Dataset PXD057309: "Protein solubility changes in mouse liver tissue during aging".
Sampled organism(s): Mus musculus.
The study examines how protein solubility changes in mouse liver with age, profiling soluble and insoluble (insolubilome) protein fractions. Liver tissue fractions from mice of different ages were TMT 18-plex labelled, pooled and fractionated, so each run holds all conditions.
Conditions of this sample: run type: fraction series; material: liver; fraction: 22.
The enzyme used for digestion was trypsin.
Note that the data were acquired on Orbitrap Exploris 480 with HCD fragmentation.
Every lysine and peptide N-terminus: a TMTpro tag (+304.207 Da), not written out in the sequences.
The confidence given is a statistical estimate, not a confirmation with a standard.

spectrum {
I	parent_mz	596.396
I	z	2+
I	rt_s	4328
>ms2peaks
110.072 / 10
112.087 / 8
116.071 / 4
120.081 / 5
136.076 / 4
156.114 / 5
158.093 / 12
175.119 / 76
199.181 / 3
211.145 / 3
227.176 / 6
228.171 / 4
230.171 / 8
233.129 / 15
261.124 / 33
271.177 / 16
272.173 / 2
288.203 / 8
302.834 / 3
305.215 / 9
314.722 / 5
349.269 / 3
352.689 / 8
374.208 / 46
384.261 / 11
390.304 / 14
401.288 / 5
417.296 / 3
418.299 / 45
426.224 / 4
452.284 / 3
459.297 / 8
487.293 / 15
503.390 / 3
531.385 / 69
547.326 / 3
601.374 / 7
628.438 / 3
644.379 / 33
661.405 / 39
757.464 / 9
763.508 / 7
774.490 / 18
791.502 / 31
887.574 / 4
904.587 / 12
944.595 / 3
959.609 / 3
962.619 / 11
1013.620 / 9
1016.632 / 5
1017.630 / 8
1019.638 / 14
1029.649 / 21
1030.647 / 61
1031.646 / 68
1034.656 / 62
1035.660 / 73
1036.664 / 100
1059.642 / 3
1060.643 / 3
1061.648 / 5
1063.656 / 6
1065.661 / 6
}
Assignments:
* 175.119 = y_1
* 288.203 = y_2
* 401.288 = y_3
* 661.405 = y_5
* 774.490 = y_6
* 418.299 = b_1
* 531.385 = b_2
* 628.438 = b_3
* 791.502 = b_4
* 904.587 = b_5
* 158.093 = y_1-NH3
* 271.177 = y_2-NH3
* 384.261 = y_3-NH3
* 547.326 = y_4-NH3
* 644.379 = y_5-NH3
* 757.464 = y_6-NH3
* 390.304 = a_1
* 503.390 = a_2
* 763.508 = a_4
* 374.208 = int. IPY
* 487.293 = int. IPYL
* 112.087 = Imm-R-NH3
* 136.076 = Imm-Y
* 305.215 = intact tag
Putative peptide: IIPYLLR 99%
Molecular formula: C52[13C]7H99N11[15N]2O12
Calculated monoisotopic mass: 1190.7712 Da
Explained intensity: 45%